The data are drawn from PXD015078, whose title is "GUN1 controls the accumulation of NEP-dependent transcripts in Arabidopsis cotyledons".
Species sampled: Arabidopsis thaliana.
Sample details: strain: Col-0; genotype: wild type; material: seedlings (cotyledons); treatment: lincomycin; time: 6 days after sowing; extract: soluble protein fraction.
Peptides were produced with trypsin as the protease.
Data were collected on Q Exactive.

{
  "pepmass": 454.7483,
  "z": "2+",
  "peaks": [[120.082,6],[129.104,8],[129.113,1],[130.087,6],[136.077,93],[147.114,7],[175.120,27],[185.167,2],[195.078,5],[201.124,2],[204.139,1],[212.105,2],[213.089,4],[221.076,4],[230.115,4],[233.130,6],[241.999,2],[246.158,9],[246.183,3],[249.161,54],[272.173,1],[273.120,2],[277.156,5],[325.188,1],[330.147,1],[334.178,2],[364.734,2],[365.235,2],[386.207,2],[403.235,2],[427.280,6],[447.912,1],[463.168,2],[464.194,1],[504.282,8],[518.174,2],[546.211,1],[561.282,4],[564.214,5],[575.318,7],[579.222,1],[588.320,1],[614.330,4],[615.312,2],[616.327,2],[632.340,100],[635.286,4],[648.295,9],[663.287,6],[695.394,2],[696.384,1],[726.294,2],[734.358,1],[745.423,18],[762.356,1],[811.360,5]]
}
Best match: YLGATLDR
How sure: very strong
PTMs: none | Molecular formula: C40H65N11O13 | Monoisotopic mass: 907.4763 Da | Error: +6.3 ppm | Intensity explained: 72% | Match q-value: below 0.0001 | Observed mass: 907.482 Da | Residues the ladder does not order: L6-D7
Labelled peaks: R immonium at 129.113, Y immonium at 136.077, y1 at 175.120, int(GAT-H2O) at 212.105, int(GAT) at 230.115, a2 at 249.161, y2-NH3 at 273.120, b2 at 277.156, b3 at 334.178, y3-NH3 at 386.207, y3 at 403.235, y4 at 504.282, y5 at 575.318, y6-H2O at 614.330, y6-NH3 at 615.312, y6 at 632.340, y7 at 745.423